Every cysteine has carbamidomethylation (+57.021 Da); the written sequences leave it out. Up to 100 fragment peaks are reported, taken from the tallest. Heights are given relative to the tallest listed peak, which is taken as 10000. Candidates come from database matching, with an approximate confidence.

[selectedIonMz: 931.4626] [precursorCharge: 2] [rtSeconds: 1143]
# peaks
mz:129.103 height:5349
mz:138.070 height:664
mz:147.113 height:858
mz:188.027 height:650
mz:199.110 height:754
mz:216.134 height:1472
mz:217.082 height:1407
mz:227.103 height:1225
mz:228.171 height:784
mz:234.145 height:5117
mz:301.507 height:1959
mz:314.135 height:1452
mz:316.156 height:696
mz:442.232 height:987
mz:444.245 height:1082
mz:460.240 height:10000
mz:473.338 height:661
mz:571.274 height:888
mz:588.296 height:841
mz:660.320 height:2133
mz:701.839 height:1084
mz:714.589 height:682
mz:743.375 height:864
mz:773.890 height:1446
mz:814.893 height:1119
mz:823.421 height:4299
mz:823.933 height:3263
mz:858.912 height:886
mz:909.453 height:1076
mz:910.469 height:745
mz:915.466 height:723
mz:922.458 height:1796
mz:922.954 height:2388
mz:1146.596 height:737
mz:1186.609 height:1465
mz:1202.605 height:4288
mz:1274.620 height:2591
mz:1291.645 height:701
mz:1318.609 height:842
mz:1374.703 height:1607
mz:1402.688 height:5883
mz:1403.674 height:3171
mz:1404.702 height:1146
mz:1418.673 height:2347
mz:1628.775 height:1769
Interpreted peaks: 129.103 [y1-H2O] | 147.113 [y1] | 199.110 [PE-CO internal] | 216.134 [y2-H2O] | 217.082 [b2] | 227.103 [PE internal] | 228.171 [VK internal] | 234.145 [y2] | 314.135 [PES internal] | 442.232 [y4-H2O] | 444.245 [b4] | 460.240 [y4] | 571.274 [y5-NH3] | 588.296 [y5] | 660.320 [b6] | 701.839 [b12++] | 773.890 [y13++] | 814.893 [b14++] | 823.421 [y14++] | 922.458 [p-H2O++] | 922.954 [p-NH3++] | 1202.605 [y10] | 1274.620 [b11] | 1402.688 [b12] | 1418.673 [y12] | 1628.775 [b14]
Ranking:
  TDVKTDVRTEEQPESK (very high)
Modified residues: none
Theoretical neutral mass: 1860.9065 Da
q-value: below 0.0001
Observed mass: 1860.911 Da

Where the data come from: The specimen is from Streptomyces peucetius subsp. caesius. Enzymatic digestion was performed using trypsin. Mass spectrometer: Q Exactive HF. Fragmentation method: HCD.